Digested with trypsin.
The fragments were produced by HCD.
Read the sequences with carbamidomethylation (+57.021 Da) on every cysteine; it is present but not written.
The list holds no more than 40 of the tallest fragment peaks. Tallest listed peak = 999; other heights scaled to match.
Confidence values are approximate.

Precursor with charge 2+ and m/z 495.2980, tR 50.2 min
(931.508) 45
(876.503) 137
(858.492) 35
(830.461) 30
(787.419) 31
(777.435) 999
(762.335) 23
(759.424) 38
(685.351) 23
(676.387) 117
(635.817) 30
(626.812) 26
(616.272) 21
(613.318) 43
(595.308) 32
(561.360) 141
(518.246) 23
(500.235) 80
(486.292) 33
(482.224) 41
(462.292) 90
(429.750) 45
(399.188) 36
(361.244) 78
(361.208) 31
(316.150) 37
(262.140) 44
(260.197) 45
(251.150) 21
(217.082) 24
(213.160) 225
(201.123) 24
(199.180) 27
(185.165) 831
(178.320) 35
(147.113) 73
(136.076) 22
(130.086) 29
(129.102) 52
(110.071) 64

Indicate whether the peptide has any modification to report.
None to report.

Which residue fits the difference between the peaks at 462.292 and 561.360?
With a residue mass of 99.068, valine (V) matches the gap of 99.068.

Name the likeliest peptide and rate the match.
LVTDVTTLK, probability 99%

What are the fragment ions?
y1-H2O+ at 129.102 | y1-NH3+ at 130.086 | y1+ at 147.113 | a2+ at 185.165 | VT internal at 201.123 | b2+ at 213.160 | TD internal at 217.082 | y2+ at 260.197 | VTD internal at 316.150 | y3+ at 361.244 | y8-H2O++ at 429.750 | y4+ at 462.292 | precursor-H2O++ at 486.292 | y5+ at 561.360 | y6+ at 676.387 | y7-H2O+ at 759.424 | y7+ at 777.435 | y8-H2O+ at 858.492 | y8+ at 876.503

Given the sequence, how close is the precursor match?
Theory gives m/z 495.2975; the error is then +1.0 ppm.

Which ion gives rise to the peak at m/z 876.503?
m/z 876.503 is labelled y8+, which refers to the last 8 residues (VTDVTTLK), charge 1+.

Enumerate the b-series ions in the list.
b2.

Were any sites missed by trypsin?
Zero missed sites.